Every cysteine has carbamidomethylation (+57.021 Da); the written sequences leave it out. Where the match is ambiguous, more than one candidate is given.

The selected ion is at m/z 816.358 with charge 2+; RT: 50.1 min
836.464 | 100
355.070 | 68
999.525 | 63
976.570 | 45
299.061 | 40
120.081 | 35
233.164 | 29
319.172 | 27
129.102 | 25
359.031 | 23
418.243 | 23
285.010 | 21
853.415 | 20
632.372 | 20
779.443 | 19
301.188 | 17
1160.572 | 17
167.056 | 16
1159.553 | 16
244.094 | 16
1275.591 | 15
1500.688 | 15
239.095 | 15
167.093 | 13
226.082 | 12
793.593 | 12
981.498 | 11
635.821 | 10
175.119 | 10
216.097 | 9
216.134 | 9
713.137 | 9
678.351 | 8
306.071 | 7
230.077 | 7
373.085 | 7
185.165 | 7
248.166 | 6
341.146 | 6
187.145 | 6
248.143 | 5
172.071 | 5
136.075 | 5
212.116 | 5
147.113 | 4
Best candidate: NENDCYGFTIVGSR
Conf.: high
Chemical formula: C68H102N20O25S | Protein match: Ribonuclease P protein subunit (POP4, A0A1D8PQ05) | Species: Candida albicans | Stretches of unproven order: N1-E2, N3-D4, T9-I10, G12-S13
Marked peaks: imm F = 120.081, imm Y = 136.075, y1 = 175.119, a2 = 216.097, b2-H2O = 226.082, internal ND = 230.077, b2 = 244.094, y3 = 319.172, y4 = 418.243, y6 = 632.372, y7 = 779.443, y8 = 836.464, y9 = 999.525, y10 = 1159.553

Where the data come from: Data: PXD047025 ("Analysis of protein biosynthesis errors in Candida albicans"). Sample source (organism): Candida albicans. Experimental condition: strain: T0; genotype: wild type; material: cells; medium: YPD; time: exponential phase (OD 1.0-1.5). Protein digestion was performed with trypsin. Analysis was carried out on Q Exactive.